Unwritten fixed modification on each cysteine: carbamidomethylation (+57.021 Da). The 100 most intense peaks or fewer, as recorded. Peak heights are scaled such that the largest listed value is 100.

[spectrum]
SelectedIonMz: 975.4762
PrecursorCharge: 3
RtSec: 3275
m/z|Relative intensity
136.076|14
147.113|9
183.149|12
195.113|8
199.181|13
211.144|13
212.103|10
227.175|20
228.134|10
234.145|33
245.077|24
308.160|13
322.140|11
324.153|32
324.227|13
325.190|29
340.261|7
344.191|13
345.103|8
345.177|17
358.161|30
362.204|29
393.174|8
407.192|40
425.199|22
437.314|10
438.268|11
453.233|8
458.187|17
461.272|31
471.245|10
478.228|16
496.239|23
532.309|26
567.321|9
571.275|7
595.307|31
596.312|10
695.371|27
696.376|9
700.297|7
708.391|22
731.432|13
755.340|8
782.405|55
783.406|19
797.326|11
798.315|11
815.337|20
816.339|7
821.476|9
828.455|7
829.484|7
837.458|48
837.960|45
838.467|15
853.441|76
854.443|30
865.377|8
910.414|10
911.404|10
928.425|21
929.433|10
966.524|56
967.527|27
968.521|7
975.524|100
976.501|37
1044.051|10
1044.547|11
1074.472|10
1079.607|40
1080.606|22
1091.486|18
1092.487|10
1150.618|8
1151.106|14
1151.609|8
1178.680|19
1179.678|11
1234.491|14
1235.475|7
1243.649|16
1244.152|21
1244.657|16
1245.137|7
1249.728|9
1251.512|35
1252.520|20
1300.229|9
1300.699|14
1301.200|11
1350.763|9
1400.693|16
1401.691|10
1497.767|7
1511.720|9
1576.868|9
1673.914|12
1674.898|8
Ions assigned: 147.113 = y1 +K | 234.145 = y2 +S | 362.204 = y3 +Q | 461.272 = y4 +V | 532.309 = y5 +A | 695.371 = y6 +Y | 782.405 = y7 +S | 853.441 = y8 +A | 966.524 = y9 +L | 1079.607 = y10 +L | 1178.680 = y11 +V | 1249.728 = y12 +A | 1350.763 = y13 +T | 1576.868 = y15 +PE | 1673.914 = y16 +P | 837.458 = y16²⁺ | 245.077 = b2 +ED | 358.161 = b3 +I | 471.245 = b4 +L | 815.337 = b7 +NDD | 928.425 = b8 +I | 1091.486 = b9 +Y | 1251.512 = b10 +C | 344.191 = y3-H2O | 345.177 = y3-NH3 | 828.455 = y16-H2O²⁺ | 453.233 = b4-H2O | 797.326 = b7-H2O | 798.315 = b7-NH3 | 910.414 = b8-H2O | 911.404 = b8-NH3 | 1074.472 = b9-NH3 | 1234.491 = b10-NH3 | 195.113 = PP internal | 199.181 = IL-CO internal | 227.175 = IL internal | 228.134 = LN internal | 322.140 = ASY internal | 324.153 = PPE internal | 345.103 = NDD internal | 393.174 = ASYA internal | 458.187 = LNDD internal | 496.239 = PPETA internal | 595.307 = PPETAV internal | 136.076 = immonium Y | 596.312 = PPETAV internal 13C | 696.376 = y6 13C | 783.406 = y7 13C | 816.339 = b7 13C | 837.960 = y16²⁺ 13C | 838.467 = y16²⁺ 13C2 | 854.443 = y8 13C | 929.433 = b8 13C | 967.527 = y9 13C | 968.521 = y9 13C2 | 1080.606 = y10 13C | 1092.487 = b9 13C | 1179.678 = y11 13C | 1252.520 = b10 13C
Best candidate: EDILNDDIYCPPETAVLLASYAVQSK
Estimated confidence: near certain
Lower-ranked matches: none in contention
Elemental formula: C129H202N30O45S
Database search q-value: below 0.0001
Source protein: Moesin (MSN, Q2HJ49)
Taxon: Bos taurus
Observed mass: 2923.407 Da

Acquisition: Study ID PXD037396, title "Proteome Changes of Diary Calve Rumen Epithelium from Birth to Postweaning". Sample: Bos taurus. Sample details: strain: Holstein; material: rumen epithelium. The proteins had been digested by trypsin. Which instrument and fragmentation? Q Exactive HF and HCD.